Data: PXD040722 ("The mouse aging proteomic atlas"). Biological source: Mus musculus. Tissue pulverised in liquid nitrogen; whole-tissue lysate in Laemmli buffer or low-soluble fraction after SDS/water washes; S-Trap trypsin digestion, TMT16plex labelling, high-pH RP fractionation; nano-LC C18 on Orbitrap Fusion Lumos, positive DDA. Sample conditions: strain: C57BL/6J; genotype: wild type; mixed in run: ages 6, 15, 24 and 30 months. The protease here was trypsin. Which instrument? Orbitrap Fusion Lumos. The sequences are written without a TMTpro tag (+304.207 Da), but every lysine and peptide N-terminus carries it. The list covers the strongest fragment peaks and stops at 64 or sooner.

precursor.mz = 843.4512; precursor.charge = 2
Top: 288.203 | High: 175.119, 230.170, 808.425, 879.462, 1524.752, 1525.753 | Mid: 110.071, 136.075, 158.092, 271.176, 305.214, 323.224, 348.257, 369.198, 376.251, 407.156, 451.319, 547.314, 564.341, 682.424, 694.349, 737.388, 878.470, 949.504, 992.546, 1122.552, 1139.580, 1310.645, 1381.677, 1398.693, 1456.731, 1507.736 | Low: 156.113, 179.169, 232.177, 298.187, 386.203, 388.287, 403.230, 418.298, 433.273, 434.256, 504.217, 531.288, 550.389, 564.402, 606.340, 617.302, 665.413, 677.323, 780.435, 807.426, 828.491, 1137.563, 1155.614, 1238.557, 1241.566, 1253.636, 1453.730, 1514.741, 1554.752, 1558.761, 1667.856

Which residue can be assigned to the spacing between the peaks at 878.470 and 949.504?
The spacing of 71.034 matches alanine (A), whose residue mass is 71.037.

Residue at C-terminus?
The residue is arginine (R).

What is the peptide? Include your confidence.
AGNW(kyn)AAIYQDIR
Probability correct: 90%

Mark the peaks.
175.119 (y1+); 288.203 (y2+); 403.230 (y3+); 531.288 (y4+); 694.349 (y5+); 807.426 (y6+); 878.470 (y7+); 949.504 (y8+); 1139.580 (y9+); 1310.645 (y11+); 376.251 (b1+); 433.273 (b2+); 547.314 (b3+); 737.388 (b4+); 808.425 (b5+); 879.462 (b6+); 992.546 (b7+); 1155.614 (b8+); 1398.693 (b10+); 158.092 (y1-NH3+); 271.176 (y2-NH3+); 386.203 (y3-NH3+); 677.323 (y5-NH3+); 1122.552 (y9-NH3+); 1381.677 (b10-NH3+); 348.257 (a1+); 780.435 (a5+); 407.156 (int(YQD)); 136.075 (immonium Y); 305.214 (tag ion)

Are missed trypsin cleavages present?
The peptide contains none.

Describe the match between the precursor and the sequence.
The calculated value is m/z 843.4502, and the resulting error is +1.2 ppm.

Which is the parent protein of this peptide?
Tyrosine-protein phosphatase non-receptor type 1 (Ptpn1, P35821), residues 13 to 24.